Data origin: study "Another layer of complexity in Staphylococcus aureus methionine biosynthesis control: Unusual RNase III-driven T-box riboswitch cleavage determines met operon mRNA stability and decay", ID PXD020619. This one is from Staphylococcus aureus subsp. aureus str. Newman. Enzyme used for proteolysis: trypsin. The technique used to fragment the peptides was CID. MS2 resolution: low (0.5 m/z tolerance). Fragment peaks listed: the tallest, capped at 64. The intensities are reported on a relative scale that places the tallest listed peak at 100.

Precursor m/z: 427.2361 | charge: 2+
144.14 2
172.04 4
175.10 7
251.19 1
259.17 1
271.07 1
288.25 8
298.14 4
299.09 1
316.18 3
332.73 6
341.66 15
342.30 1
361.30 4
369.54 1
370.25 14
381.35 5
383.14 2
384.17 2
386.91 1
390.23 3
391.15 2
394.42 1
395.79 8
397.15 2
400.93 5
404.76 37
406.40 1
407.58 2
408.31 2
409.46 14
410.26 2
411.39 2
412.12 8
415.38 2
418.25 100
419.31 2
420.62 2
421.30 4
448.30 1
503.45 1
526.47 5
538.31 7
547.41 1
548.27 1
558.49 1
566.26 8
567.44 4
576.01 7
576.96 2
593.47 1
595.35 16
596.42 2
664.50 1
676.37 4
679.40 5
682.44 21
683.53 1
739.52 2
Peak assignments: y1 = 175.10, y2 = 288.25, y5 = 595.35, y6 = 682.44, y6^2 = 341.66, y7^2 = 370.25, b2 = 172.04, b4 = 316.18, b6 = 566.26, b7 = 679.40, y3-NH3 = 408.31, a2 = 144.14, p-H2O^2 = 418.25, y5+i = 596.42, y6+i = 683.53
Best match: [Carbamidomethyl]-GGSGLHLR
Certainty: strong, 85%
Modified residues: carbamidomethylation on the N-terminus
Formula: C35H60N14O11
Precursor mass error: +1.2 ppm
Explained intensity: 56%
Bonds covered: 6 of 7
Protein's organism: Staphylococcus aureus
Neutral mass: 852.458 Da